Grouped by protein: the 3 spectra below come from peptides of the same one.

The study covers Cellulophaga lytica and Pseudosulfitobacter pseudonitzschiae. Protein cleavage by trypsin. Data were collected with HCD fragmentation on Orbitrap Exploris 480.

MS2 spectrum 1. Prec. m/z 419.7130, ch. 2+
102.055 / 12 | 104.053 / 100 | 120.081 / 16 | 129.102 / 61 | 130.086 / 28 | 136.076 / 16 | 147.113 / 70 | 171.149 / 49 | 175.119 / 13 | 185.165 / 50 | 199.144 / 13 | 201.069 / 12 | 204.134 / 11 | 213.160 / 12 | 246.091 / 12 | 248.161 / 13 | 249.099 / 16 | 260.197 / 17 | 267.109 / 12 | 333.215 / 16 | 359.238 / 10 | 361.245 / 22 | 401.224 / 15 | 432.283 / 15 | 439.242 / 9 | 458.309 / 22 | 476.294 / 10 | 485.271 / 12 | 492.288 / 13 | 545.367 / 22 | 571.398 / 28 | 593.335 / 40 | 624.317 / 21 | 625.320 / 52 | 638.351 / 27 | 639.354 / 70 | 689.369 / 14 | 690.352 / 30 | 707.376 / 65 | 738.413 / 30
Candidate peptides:
1. MNTMTLK [99%]
Assignments: 104.05: Imm-M, 129.10: y1-H2O, 130.09: y1-NH3, 147.11: y1, 246.09: b2, 260.20: y2, 361.25: y3, 492.29: y4, 593.34: y5, 689.37: y6-H2O, 690.35: y6-NH3, 707.38: y6

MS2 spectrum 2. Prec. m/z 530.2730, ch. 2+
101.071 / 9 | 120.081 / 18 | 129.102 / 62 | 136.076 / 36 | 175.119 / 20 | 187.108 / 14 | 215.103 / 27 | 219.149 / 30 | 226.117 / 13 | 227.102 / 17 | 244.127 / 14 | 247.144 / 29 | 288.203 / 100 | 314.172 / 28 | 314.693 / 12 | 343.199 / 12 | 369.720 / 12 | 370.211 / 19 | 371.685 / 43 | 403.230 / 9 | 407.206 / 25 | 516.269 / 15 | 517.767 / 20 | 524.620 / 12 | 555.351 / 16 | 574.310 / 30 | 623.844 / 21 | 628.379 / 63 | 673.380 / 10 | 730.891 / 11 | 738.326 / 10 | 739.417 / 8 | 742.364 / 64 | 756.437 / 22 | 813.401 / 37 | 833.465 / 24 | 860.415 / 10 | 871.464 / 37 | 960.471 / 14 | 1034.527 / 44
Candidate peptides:
1. VFAPEHGFR [99%]
Assignments: 120.08: Imm-F, 175.12: y1, 219.15: a2, 247.14: b2, 371.69: y6²⁺, 407.21: y7²⁺, 516.27: y4, 742.36: y6, 813.40: y7, 960.47: y8
Another precursor seems to contribute: KDVVLYDQPKDLR, 3+, precursor 530.30. Ions: 244.13: b2, 288.20: y2, 343.20: b3, 403.23: y3, 555.35: b5, 628.38: y5, 756.44: y6, 871.46: y7, 1034.53: y8

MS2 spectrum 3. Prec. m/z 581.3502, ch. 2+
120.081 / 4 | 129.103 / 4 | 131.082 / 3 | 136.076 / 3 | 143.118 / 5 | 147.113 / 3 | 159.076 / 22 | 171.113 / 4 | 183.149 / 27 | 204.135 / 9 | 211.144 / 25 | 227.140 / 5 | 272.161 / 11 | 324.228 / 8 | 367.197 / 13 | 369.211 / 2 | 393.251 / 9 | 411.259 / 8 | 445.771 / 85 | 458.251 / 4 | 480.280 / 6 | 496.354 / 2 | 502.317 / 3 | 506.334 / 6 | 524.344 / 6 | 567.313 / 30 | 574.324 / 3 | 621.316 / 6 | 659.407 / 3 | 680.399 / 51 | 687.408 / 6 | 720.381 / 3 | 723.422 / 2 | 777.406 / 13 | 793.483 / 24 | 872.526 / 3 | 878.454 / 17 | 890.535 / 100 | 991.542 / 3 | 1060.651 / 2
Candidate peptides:
1. TGLPLISLYGK [99%]
Assignments: 129.10: y1-H2O, 131.08: a2, 136.08: Imm-Y, 143.12: internal GL-CO, 147.11: y1, 159.08: b2, 171.11: internal GL, 183.15: internal LP-CO, 204.14: y2, 211.14: internal LP, 272.16: b3, 324.23: internal LPL, 367.20: y3, 369.21: b4, 411.26: internal PLIS, 445.77: y8²⁺, 480.28: y4, 502.32: y9²⁺, 524.34: internal PLISL, 567.31: y5, 680.40: y6, 687.41: internal PLISLY, 793.48: y7, 872.53: y8-H2O, 890.54: y8, 1060.65: y10

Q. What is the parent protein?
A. Uncharacterized conserved protein UCP016719 (Celly_2202, F0RFP8, Cellulophaga lytica).

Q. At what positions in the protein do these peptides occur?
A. VFAPEHGFR (98-106), TGLPLISLYGK (123-133), MNTMTLK (340-346).

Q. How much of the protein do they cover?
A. In residues: 27 of 411, or 7%.